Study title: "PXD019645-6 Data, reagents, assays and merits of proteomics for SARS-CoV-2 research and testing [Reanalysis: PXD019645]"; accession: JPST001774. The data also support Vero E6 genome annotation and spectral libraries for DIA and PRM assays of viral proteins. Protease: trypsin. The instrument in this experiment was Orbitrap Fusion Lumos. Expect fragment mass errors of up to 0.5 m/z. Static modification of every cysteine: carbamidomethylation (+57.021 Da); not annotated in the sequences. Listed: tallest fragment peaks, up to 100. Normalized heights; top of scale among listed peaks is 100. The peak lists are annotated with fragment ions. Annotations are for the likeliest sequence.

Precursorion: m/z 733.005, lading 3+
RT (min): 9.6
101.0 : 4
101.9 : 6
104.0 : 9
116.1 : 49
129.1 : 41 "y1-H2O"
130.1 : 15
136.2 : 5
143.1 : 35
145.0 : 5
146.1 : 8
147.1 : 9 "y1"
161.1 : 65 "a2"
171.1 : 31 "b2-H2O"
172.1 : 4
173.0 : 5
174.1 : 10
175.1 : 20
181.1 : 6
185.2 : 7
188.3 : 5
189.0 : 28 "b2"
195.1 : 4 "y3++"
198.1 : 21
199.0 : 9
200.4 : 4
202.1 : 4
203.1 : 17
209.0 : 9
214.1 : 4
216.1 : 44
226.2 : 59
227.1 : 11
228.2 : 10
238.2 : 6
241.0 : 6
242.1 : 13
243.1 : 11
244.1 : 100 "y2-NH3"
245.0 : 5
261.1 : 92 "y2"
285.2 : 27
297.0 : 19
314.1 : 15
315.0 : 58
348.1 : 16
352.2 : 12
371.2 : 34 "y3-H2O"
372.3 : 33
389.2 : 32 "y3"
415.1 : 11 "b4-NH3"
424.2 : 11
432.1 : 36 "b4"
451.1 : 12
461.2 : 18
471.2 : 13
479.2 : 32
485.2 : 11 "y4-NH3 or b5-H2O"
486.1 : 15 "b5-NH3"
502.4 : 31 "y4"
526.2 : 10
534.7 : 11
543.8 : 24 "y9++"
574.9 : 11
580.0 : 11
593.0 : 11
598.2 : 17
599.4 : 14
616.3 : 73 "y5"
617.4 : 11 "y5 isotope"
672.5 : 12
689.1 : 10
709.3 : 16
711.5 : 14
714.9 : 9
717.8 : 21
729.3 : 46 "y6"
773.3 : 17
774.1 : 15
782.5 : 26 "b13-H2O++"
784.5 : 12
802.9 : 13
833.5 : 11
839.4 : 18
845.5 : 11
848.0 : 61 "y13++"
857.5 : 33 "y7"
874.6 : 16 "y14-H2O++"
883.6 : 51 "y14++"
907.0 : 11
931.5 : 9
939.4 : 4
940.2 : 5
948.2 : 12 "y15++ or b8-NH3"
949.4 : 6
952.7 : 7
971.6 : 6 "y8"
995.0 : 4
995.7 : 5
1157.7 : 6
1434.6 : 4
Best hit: STNEAM[Oxidation]EWM[Oxidation]NNKLNLQNK - more likely than not; or STNEAMEW[Oxidation]M[Oxidation]NNKLNLQNK - less likely
Neutral mass: 2195.993 Da